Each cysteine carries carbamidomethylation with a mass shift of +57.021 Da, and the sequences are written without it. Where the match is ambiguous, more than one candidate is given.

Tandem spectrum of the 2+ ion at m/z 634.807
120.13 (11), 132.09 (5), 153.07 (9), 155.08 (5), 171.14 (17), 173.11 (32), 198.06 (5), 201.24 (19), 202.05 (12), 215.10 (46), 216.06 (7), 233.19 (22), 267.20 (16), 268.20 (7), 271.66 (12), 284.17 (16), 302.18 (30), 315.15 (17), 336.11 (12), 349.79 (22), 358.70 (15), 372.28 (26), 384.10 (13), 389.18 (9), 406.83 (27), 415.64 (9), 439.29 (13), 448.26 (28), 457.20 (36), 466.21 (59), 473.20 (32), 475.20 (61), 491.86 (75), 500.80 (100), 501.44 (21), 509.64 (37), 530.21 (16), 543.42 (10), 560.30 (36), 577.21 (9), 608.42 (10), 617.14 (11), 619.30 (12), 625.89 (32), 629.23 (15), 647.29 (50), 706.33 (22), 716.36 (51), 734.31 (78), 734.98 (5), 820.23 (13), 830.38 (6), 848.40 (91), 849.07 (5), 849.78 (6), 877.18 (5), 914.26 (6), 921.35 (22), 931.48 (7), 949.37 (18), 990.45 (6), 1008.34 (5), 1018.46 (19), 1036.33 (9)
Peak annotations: y1+ 120.13 | y2+ 233.19 | b4+ 372.28 | b5+ 473.20 | b6+ 560.30 | b7+ 647.29 | b8+ 734.31 | b9+ 848.40 | b10+ 949.37 | b10++ 475.20 | b11+ 1036.33 | y2-H2O+ 215.10 | y3-H2O+ 302.18 | b3-NH3+ 284.17 | b7-H2O+ 629.23 | b8-H2O+ 716.36 | b9-H2O+ 830.38 | b10-H2O+ 931.48 | b11-H2O+ 1018.46 | a7+ 619.30 | a8+ 706.33 | precursor-H2O++ 625.89
Top hit: RGSATSSSNTSLT
Certainty: 99%
Close rivals: none in contention
Monoisotopic mass: 1267.6004 Da | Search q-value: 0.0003

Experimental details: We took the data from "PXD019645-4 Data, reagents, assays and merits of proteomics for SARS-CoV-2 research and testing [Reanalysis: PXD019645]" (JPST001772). The proteins were cleaved with trypsin. The instrument in this experiment was Orbitrap Fusion Lumos. Fragments were measured at unit resolution, so match them within 0.5 m/z.